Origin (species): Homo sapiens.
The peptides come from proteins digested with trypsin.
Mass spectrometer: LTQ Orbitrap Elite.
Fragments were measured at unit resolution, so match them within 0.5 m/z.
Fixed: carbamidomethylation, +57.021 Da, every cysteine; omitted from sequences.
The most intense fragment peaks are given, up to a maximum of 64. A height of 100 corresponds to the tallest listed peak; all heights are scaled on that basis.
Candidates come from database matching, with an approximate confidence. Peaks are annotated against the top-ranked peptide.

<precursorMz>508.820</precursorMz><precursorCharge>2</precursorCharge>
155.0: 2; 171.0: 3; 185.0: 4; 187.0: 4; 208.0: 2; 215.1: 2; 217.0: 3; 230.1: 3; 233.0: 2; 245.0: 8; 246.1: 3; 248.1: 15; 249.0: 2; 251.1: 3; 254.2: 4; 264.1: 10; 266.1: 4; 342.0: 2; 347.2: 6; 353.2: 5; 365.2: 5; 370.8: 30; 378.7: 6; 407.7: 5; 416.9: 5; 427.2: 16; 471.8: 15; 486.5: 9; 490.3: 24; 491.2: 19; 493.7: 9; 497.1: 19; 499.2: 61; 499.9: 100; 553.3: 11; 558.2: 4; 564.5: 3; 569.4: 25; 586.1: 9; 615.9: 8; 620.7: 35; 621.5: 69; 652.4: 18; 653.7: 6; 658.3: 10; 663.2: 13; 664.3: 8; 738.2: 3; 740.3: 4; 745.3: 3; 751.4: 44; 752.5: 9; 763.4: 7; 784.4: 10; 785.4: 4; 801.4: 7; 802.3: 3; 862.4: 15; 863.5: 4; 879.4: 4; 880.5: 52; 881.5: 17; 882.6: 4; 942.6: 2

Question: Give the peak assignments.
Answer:
155.0  y1
254.2  y2
353.2  y3
553.3  y5
652.4  y6
751.4  y7
880.5  y8
266.1  b2
365.2  b3
664.3  b6
763.4  b7
862.4  b8
248.1  b2-H2O
347.2  b3-H2O
745.3  b7-H2O
499.9  precursor-H2O²⁺
752.5  y7 isotope
881.5  y8 isotope

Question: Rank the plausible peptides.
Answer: K[+8.0142]EVVAEVVK[+8.0142] [99%]

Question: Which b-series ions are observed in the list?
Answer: b2, b3, b6, b7 and b8.

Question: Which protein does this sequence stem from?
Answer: H/ACA ribonucleoprotein complex subunit DKC1 (DKC1, O60832), residues 425 to 433.